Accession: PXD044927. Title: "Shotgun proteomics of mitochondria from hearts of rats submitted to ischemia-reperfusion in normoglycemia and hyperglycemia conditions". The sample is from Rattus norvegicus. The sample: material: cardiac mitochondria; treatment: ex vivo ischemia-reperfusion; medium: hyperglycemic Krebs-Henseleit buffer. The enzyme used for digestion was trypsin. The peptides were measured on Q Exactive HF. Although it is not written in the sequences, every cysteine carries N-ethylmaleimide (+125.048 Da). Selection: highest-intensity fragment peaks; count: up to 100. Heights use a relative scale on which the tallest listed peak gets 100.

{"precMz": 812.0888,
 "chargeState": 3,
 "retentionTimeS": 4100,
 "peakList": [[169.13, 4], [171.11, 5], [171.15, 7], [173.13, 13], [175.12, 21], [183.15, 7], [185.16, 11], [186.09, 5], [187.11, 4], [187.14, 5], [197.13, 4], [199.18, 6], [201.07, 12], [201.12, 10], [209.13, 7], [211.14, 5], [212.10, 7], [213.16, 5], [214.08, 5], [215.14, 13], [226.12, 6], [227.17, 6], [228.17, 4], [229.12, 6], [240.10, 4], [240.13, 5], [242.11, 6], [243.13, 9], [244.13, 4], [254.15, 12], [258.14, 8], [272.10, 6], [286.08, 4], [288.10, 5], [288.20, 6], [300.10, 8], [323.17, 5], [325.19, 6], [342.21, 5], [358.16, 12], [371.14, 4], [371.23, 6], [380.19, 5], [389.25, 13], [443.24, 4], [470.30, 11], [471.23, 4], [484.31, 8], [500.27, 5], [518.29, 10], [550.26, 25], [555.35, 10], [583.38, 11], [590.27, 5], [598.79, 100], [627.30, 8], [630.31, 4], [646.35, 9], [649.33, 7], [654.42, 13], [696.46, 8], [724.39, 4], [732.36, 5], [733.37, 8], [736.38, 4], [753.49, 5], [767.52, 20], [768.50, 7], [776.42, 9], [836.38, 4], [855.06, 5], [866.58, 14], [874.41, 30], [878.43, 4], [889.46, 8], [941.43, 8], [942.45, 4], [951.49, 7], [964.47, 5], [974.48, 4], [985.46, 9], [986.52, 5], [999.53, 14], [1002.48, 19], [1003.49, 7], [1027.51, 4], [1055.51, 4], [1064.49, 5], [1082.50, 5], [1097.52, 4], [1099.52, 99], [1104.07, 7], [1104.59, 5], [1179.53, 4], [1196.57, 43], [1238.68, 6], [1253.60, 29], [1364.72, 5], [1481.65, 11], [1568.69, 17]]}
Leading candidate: LVKEIIAVSCGPPQCQETIR
ID confidence: 99%
Not ruled out: none
Modifications: only the fixed ones
Chemical formula: C106H176N28O33S2
Theoretical neutral mass: 2433.2396 Da
Cleavages seen: 15 of 19
Source protein: Electron transfer flavoprotein subunit beta (Etfb, Q68FU3)
Assigned peaks:
ion	m/z
y9^2	598.79
y8	1099.52
y9	1196.57
y6	874.41
y10	1253.60
y8^2	550.26
y1	175.12
y7	1002.48
y12	1568.69
b8	866.58
internal TI	215.14
y3	389.25
y11	1481.65
a2	185.16
b4	470.30
b5	583.38
internal EI	243.13
y5	646.35
b6	696.46
y10^2	627.30
internal KEII	484.31
internal KE	258.14
internal KEI	371.23
internal PQ	226.12
internal II	227.17
internal II-28	199.18
y2	288.20
b11	1238.68
b2	213.16
internal KE-18	240.13
internal AV	171.11
y8-17	1082.50
internal TI-28	187.14
internal PPQ	323.17
y9-17^2	590.27
internal GPPQ	380.19
internal VS	187.11
internal TI-18	197.13
internal CG	286.08
y16-17^2	974.48
internal VK	228.17